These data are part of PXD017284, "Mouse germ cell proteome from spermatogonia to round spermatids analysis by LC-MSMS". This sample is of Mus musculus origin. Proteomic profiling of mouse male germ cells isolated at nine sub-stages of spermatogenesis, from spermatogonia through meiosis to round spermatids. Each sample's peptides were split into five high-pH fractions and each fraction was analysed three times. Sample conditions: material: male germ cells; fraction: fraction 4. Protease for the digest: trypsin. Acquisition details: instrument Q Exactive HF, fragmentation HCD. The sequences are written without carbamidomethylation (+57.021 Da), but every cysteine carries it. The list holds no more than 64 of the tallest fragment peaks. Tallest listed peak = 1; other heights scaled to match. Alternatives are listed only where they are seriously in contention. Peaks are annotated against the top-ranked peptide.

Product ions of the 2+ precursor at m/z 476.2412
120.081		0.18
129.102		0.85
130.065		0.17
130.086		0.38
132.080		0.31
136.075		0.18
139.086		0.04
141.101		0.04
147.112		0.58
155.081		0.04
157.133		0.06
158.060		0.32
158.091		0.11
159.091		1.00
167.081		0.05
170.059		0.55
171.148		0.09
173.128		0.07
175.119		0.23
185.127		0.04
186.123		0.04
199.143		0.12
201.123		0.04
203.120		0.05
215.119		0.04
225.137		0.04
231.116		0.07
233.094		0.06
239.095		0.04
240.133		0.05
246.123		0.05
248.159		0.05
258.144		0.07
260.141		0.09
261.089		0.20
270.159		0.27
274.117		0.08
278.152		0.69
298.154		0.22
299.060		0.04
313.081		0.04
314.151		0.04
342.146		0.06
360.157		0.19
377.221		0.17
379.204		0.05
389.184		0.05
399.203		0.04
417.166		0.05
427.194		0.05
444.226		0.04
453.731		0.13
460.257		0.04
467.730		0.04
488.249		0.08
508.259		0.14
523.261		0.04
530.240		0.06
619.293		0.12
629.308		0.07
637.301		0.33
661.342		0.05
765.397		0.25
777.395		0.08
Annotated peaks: 147.112 [y1 +K]; 278.152 [y2 +M]; 377.221 [y3 +V]; 508.259 [y4 +M]; 637.301 [y5 +E]; 765.397 [y6 +K]; 444.226 [b3 +WKE]; 129.102 [y1-H2O]; 130.086 [y1-NH3]; 260.141 [y2-H2O]; 246.123 [y4-NH3^2+]; 619.293 [y5-H2O]; 298.154 [b2-NH3]; 427.194 [b3-NH3]; 467.730 [prec-NH3^2+]; 203.120 [int(MV-CO)]; 231.116 [int(MV)]; 233.094 [int(EM-CO)]; 240.133 [int(KE-H2O)]; 258.144 [int(KE)]; 261.089 [int(EM)]; 342.146 [int(EMV-H2O)]; 360.157 [int(EMV)]; 389.184 [int(KEM)]; 488.249 [int(KEMV)]; 159.091 [immonium W]
Candidate: WKEMVMK (firm)
Formula: C43H70N10O10S2; Theoretical neutral mass: 950.4718 Da; Error: -4.1 ppm; Matched intensity: 60%; Bond coverage: 6 of 6; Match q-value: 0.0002; Taxon: Mus musculus; Precursor neutral mass: 950.468 Da; Order not fixed by the main ion series: none